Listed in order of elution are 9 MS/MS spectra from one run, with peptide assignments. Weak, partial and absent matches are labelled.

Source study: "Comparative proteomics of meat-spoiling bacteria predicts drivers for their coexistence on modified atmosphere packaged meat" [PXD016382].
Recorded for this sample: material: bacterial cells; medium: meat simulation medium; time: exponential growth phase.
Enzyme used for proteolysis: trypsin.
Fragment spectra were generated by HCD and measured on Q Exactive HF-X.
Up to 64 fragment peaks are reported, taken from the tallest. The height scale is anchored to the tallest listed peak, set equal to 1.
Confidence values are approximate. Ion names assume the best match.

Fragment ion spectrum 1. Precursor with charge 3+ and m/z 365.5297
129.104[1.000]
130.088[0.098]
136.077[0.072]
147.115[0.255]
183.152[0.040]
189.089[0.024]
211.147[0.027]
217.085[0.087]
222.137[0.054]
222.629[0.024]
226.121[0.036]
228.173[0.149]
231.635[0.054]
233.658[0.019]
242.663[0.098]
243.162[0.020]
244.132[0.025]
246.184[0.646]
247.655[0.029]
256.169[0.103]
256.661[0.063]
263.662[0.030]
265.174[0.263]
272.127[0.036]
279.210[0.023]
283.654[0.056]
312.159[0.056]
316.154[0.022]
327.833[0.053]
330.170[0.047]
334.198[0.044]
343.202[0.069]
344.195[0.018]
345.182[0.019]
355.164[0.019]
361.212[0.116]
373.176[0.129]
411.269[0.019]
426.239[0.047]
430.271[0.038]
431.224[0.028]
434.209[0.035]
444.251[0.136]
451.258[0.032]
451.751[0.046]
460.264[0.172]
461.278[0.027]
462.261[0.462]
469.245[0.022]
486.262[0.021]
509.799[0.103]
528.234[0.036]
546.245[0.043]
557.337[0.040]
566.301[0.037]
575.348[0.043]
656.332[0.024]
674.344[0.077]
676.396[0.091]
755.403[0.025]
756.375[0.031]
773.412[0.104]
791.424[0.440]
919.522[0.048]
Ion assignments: 147.115 [y1], 246.184 [y2], 361.212 [y3], 462.261 [y4], 231.635 [y4^2+], 129.104 [y1-18], 130.088 [y1-17], 228.173 [y2-18], 343.202 [y3-18], 444.251 [y4-18], 222.629 [y4-18^2+], 312.159 [b3-64], 316.154 [internal TDV], 373.176 [internal GTDV]
Sequences that fit: {"M[Oxidation]DLKAGTDVK with an M+1 precursor": "25%", "something unlisted": "75%"}

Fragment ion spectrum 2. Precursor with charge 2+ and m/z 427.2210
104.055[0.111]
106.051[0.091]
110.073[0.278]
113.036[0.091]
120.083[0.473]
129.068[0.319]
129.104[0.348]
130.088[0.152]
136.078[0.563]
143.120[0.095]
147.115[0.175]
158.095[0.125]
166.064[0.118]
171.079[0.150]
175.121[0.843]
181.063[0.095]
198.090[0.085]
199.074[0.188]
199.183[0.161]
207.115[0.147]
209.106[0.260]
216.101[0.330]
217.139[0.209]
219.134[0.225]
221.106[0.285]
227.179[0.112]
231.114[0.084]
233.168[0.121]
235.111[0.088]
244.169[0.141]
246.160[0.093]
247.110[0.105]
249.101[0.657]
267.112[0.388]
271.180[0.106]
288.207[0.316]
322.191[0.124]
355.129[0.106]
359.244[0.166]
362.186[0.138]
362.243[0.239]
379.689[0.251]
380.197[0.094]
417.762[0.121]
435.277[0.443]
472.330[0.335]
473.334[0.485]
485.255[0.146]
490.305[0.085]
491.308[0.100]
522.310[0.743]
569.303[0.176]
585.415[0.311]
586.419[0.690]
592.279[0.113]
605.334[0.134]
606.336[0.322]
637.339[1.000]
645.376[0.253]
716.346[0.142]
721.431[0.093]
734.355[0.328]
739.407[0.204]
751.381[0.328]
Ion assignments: 175.121 [y1], 288.207 [y2], 435.277 [y3], 522.310 [y4], 637.339 [y5], 751.381 [y6], 216.101 [b2], 158.095 [y1-17], 271.180 [y2-17], 734.355 [y6-17], 198.090 [b2-18], 199.074 [b2-17], 120.083 [immonium F]
Sequences that fit: {"TNDSFLR with an M+1 precursor": "99%"}
Residues the ladder does not order: none

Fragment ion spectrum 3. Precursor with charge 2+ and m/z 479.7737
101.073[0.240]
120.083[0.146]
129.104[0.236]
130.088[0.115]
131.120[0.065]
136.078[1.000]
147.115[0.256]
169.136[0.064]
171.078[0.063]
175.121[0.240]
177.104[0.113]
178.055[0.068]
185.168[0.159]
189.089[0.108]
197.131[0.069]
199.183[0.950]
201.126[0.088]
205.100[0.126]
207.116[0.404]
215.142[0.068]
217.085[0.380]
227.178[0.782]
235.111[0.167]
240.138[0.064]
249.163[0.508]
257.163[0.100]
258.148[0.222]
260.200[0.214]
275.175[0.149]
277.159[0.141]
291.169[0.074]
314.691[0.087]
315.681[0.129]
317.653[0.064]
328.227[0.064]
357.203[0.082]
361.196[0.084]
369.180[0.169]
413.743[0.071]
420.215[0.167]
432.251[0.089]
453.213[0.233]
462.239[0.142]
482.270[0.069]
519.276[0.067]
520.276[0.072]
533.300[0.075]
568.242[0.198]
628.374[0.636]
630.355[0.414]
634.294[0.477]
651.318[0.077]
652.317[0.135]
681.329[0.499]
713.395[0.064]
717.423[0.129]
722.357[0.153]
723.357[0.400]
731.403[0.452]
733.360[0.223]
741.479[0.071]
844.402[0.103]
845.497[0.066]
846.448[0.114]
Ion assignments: 147.115 [y1], 260.200 [y2], 432.251 [y4], 628.374 [y6], 314.691 [y6^2+], 217.085 [b2], 129.104 [y1-18], 130.088 [y1-17], 189.089 [a2]
Sequences that fit: {"TDIPVGDLK with an M+1 precursor": "80%", "something unlisted": "20%"}

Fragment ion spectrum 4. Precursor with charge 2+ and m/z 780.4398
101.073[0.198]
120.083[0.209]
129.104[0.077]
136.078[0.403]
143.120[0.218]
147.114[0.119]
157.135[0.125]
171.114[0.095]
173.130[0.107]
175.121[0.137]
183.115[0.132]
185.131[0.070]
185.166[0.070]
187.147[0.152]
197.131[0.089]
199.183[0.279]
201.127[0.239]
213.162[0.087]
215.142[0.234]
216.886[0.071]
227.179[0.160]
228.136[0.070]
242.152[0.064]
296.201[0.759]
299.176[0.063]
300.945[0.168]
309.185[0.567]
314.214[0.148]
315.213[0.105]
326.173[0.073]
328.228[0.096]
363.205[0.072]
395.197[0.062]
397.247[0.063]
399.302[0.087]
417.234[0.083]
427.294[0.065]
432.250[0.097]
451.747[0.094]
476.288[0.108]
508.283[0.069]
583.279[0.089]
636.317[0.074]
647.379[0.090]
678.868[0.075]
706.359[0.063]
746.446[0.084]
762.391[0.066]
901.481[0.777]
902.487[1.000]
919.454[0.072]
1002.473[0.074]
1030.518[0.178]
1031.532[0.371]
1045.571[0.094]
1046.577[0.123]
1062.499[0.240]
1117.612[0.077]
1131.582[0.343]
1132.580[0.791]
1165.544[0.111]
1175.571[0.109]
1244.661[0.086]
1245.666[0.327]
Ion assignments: 175.121 [y1], 363.205 [y3], 476.288 [y4], 901.481 [y8], 1030.518 [y9], 1131.582 [y10], 1244.661 [y11], 201.127 [b2], 314.214 [b3], 427.294 [b4], 183.115 [b2-18], 296.201 [b3-18], 173.130 [a2], 399.302 [a4], 326.173 [internal EPV], 328.228 [internal TII], 902.487 [y8 iso1], 1132.580 [y10 iso1], 1245.666 [y11 iso1]
Sequences that fit: {"VTIITEPVNDISTR with an M+2 precursor": "99%"}
Residues the ladder does not order: V1-T2, P7-D10, S12-T13

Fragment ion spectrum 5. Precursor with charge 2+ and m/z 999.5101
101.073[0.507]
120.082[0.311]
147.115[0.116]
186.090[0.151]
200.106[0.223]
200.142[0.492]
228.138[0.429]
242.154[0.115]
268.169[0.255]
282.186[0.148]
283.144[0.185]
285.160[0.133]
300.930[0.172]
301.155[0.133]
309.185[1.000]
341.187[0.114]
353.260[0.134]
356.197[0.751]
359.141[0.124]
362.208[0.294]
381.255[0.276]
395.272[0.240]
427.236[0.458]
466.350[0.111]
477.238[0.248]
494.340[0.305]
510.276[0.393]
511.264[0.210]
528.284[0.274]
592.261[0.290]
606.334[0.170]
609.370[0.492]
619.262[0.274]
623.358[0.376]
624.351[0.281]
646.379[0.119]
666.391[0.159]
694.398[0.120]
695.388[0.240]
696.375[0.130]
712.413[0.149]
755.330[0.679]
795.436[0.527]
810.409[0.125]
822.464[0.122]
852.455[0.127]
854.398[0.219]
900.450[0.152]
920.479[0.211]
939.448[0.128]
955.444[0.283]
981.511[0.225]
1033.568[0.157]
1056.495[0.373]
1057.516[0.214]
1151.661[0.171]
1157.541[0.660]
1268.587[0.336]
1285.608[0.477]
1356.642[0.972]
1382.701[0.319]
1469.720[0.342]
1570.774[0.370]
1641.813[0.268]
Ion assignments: 147.115 [y1], 362.208 [y4], 477.238 [y5], 592.261 [y6], 755.330 [y7], 854.398 [y8], 955.444 [y9], 1056.495 [y10], 1157.541 [y11], 1285.608 [y12], 1356.642 [y13], 1469.720 [y14], 1570.774 [y15], 1641.813 [y16], 228.138 [b2], 356.197 [b3], 427.236 [b4], 528.284 [b5], 712.413 [b7], 1268.587 [y12-17], 510.276 [b5-18], 511.264 [b5-17], 623.358 [b6-18], 624.351 [b6-17], 694.398 [b7-18], 695.388 [b7-17], 822.464 [b8-18], 200.142 [a2], 200.106 [internal QA], 242.154 [internal LQ], 283.144 [internal QAT-18], 301.155 [internal QAT], 101.073 [immonium Q]
Sequences that fit: {"NLQATLAQTTTVYDDSGAK with an M+1 precursor": "99%"}
Residues the ladder does not order: N1-L2, S16-A18

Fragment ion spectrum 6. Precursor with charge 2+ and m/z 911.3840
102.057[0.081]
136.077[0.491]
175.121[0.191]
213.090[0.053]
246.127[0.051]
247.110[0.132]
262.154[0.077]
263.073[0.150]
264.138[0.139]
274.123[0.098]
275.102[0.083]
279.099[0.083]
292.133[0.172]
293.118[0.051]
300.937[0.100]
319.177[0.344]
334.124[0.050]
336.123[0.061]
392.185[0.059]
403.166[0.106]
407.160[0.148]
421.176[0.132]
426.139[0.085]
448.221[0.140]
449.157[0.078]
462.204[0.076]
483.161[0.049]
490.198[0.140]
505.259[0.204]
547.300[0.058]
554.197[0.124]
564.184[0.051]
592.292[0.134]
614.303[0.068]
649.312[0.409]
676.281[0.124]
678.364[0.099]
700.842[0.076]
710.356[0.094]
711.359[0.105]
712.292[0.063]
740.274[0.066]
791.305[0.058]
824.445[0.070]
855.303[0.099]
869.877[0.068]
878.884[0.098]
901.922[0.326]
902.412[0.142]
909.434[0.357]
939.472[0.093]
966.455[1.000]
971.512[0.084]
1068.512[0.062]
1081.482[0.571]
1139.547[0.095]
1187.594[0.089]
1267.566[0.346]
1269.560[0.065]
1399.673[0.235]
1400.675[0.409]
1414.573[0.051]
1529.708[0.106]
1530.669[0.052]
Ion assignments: 175.121 [y1], 262.154 [y2], 319.177 [y3], 505.259 [y4], 592.292 [y5], 649.312 [y6], 909.434 [y8], 966.455 [y9], 1081.482 [y10], 1267.566 [y11], 292.133 [b3], 407.160 [b4], 554.197 [b5], 740.274 [b6], 855.303 [b7], 274.123 [b3-18], 490.198 [b5-64], 676.281 [b6-64], 791.305 [b7-64], 264.138 [a3], 878.884 [parent-64^2+], 263.073 [internal DM[Oxidation]], 279.099 [internal YD], 334.124 [internal M[Oxidation]W], 336.123 [internal GYD], 426.139 [internal YDM[Oxidation]], 449.157 [internal DM[Oxidation]W], 483.161 [internal GYDM[Oxidation]], 564.184 [internal DM[Oxidation]WD], 136.077 [immonium Y]
Sequences that fit: {"AGYDM[Oxidation]WDGPYGSWGSR with an M+1 precursor": "99%"}
Residues the ladder does not order: A1-Y3, P9-Y10

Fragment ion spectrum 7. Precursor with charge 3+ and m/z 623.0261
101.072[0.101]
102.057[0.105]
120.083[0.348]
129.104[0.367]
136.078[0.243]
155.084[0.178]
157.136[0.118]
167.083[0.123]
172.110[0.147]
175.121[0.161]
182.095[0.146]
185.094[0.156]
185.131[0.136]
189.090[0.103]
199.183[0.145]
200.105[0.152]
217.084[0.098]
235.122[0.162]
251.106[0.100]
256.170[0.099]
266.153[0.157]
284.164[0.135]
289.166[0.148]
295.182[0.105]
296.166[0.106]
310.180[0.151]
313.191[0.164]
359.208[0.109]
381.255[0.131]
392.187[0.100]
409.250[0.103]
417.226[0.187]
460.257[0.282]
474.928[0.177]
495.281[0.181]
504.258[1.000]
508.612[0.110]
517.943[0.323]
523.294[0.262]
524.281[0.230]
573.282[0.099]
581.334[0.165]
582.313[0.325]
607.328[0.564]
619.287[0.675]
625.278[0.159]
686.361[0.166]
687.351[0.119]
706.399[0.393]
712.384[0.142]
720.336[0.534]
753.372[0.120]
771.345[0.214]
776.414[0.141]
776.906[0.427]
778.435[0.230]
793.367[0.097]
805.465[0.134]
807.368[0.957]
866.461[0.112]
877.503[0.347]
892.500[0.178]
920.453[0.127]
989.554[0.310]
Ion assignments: 175.121 [y1], 359.208 [y3], 460.257 [y4], 607.328 [y5], 706.399 [y6], 805.465 [y7], 892.500 [y8], 989.554 [y9], 495.281 [y9^2+], 582.313 [b5], 778.435 [b7], 877.503 [b8], 266.153 [internal VPS-18], 284.164 [internal VPS], 120.083 [immonium F], 136.078 [immonium Y]
Sequences that fit: {"APIHYPVVPSVVFTSPR with an M+1 precursor": "99%"}
Residues the ladder does not order: A1-Y5, P6-V7, S15-P16

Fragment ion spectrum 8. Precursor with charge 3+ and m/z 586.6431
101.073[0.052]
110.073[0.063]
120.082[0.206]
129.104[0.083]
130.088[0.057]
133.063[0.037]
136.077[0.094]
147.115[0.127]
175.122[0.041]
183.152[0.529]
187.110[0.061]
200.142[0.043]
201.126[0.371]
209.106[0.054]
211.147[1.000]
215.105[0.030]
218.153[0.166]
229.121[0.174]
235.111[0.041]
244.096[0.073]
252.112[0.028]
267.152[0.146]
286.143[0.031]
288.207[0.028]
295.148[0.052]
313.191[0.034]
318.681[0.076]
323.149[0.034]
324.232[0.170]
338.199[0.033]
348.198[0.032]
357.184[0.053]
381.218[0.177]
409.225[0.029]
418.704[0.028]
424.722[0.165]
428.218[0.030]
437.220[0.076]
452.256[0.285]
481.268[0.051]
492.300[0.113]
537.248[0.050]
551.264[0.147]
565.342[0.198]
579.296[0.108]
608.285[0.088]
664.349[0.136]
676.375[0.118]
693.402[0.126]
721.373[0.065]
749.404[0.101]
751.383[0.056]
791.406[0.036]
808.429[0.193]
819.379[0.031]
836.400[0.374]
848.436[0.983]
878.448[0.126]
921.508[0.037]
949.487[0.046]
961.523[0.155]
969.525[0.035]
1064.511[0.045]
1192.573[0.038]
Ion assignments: 147.115 [y1], 218.153 [y2], 381.218 [y3], 452.256 [y4], 565.342 [y5], 693.402 [y6], 808.429 [y7], 921.508 [y8], 229.121 [b2], 437.220 [b4], 551.264 [b5], 664.349 [b6], 721.373 [b7], 836.400 [b8], 418.704 [b8^2+], 949.487 [b9], 1064.511 [b10], 1192.573 [b11], 129.104 [y1-18], 130.088 [y1-17], 200.142 [y2-18], 676.375 [y6-17], 791.406 [y7-17], 819.379 [b8-17], 201.126 [a2], 409.225 [a4], 286.143 [internal IGD], 313.191 [internal QLA], 323.149 [internal AHN], 348.198 [internal LAY], 357.184 [internal LDQ], 428.218 [internal DQLA], 101.073 [immonium Q], 110.073 [immonium H], 136.077 [immonium Y]
Sequences that fit: {"DLAHNIGDLDQLAYAK with an M+1 precursor": "99%"}
Residues the ladder does not order: D1-L2, A3-H4

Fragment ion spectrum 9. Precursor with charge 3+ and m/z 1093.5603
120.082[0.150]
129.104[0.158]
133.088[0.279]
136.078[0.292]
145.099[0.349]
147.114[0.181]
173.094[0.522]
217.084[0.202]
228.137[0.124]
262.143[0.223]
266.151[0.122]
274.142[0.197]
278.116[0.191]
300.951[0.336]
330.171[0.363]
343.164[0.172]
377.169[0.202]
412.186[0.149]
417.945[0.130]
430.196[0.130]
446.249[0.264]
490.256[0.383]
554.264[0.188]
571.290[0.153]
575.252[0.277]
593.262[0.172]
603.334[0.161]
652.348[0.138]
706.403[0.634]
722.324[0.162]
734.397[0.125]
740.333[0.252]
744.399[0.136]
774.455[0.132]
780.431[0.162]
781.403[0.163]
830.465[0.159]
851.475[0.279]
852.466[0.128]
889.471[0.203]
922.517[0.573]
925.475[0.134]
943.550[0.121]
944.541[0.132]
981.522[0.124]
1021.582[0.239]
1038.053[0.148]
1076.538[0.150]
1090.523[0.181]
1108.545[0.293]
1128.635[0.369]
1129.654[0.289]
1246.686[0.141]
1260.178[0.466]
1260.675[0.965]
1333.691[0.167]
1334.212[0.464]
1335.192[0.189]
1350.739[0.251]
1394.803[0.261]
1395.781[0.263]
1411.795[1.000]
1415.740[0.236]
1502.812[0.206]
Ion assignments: 147.114 [y1], 262.143 [y2], 377.169 [y3], 490.256 [y4], 603.334 [y5], 830.465 [y7], 943.550 [y8], 1128.635 [y10], 1411.795 [y13], 706.403 [y13^2+], 1260.178 [y23^2+], 1333.691 [y24^2+], 173.094 [b2], 274.142 [b3], 129.104 [y1-18], 343.164 [b4-18], 430.196 [b5-18], 593.262 [b6-18], 740.333 [b7-18], 145.099 [a2], 120.082 [immonium F], 136.078 [immonium Y], 1260.675 [y23^2+ iso1]
Sequences that fit: {"TATSSYFPAYAFDKESVPSVGQLNLILDDK with an M+2 precursor": "90%"}
Residues the ladder does not order: T1-A2, S4-Y6, P8-V17, P18-V20, G21-Q22, N24-L25